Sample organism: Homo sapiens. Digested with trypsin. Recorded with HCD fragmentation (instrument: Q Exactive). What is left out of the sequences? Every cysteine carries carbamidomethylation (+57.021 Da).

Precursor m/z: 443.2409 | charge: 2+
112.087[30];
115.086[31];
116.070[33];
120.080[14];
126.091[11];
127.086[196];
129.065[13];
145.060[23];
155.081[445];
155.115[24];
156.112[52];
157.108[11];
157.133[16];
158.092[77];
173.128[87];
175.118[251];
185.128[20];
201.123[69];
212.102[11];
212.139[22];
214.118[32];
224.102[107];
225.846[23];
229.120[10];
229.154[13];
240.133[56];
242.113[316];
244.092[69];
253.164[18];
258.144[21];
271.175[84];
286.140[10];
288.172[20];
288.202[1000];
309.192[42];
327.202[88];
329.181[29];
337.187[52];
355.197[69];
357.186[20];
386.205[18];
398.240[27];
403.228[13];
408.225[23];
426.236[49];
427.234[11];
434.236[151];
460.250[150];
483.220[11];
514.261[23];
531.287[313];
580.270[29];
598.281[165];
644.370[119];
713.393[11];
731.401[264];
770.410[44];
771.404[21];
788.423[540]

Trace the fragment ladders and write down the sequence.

Precursor record: m/z 443.2409 | charge 2+ | neutral mass 884.467 Da.

For the y series, read from the C-terminus and start from water plus a proton (19.018):
y1 175.118: +156.100 = R
y2 288.202: +113.084 = L/I
y3 403.228: +115.026 = D
y4 460.250: +57.022 = G
y5 531.287: +71.037 = A
y6 644.370: +113.083 = L/I
y7 731.401: +87.031 = S
y8 788.423: +57.022 = G
Final y -> MH+: 97.05 = P

b series, read from the N-terminus, starting from a proton (1.007):
b2 155.081: +154.074 = possibly G + P
b3 242.113: +87.032 = S
b4 355.197: +113.084 = L/I
b5 426.236: +71.039 = A
b7 598.281: +172.045 = possibly D + G
Gap between the last b ion and the whole peptide (MH+, less water): 269.18 = possibly L/I + R

The matched peptide reads PGSLAGDLR and has a calculated mass of 884.472 Da. The ladders do not distinguish L from I.

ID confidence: near certain, 99%
What each peak is: 112.087 imm. R-NH3, 127.086 a2, 129.065 internal-AG, 145.060 internal-GS, 155.081 b2, 157.108 y1-H2O, 157.133 internal-LA-CO, 158.092 y1-NH3, 173.128 internal-SL-CO, 175.118 y1, 185.128 internal-LA, 201.123 internal-SL, 214.118 a3, 224.102 b3-H2O, 240.133 internal-GSL-H2O, 242.113 b3, 244.092 internal-AGD, 258.144 internal-GSL, 271.175 y2-NH3, 286.140 internal-GDL, 288.202 y2, 327.202 a4, 329.181 internal-GSLA, 337.187 b4-H2O, 355.197 b4, 386.205 y3-NH3, 398.240 a5, 403.228 y3, 408.225 b5-H2O, 426.236 b5, 434.236 prec-H2O^2, 460.250 y4, 514.261 y5-NH3, 531.287 y5, 580.270 b7-H2O, 598.281 b7, 644.370 y6, 713.393 y7-H2O, 731.401 y7, 770.410 y8-H2O, 771.404 y8-NH3, 788.423 y8